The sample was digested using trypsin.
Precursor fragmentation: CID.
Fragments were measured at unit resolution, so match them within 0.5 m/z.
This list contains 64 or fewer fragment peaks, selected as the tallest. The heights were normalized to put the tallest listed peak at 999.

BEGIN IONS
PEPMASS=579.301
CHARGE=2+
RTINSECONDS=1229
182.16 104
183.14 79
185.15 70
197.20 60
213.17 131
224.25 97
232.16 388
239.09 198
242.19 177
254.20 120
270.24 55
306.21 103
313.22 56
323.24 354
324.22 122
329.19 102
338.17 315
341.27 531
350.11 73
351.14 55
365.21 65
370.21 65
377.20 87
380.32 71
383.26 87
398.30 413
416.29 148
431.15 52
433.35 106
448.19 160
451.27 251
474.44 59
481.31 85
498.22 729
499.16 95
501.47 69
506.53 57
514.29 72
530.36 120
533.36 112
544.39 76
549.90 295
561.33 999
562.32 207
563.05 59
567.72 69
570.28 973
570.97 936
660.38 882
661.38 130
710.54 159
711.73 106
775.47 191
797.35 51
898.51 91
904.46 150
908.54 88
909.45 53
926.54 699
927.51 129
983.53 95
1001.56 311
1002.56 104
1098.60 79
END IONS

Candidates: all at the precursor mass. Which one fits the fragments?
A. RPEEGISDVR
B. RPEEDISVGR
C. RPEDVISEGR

RPEDVISEGR (C).

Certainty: 99%
Fragment annotation: 232.16 -> y2, 448.19 -> y4, 561.33 -> y5, 660.38 -> y6, 775.47 -> y7, 904.46 -> y8, 1001.56 -> y9, 501.47 -> y9 2+, 254.20 -> b2, 383.26 -> b3, 498.22 -> b4, 710.54 -> b6, 797.35 -> b7, 926.54 -> b8, 983.53 -> b9, 431.15 -> y4-NH3, 544.39 -> y5-NH3, 365.21 -> b3-H2O, 481.31 -> b4-NH3, 908.54 -> b8-H2O, 898.51 -> a8, 570.28 -> p-H2O 2+, 499.16 -> b4 isotope, 562.32 -> y5 isotope, 661.38 -> y6 isotope, 927.51 -> b8 isotope, 1002.56 -> y9 isotope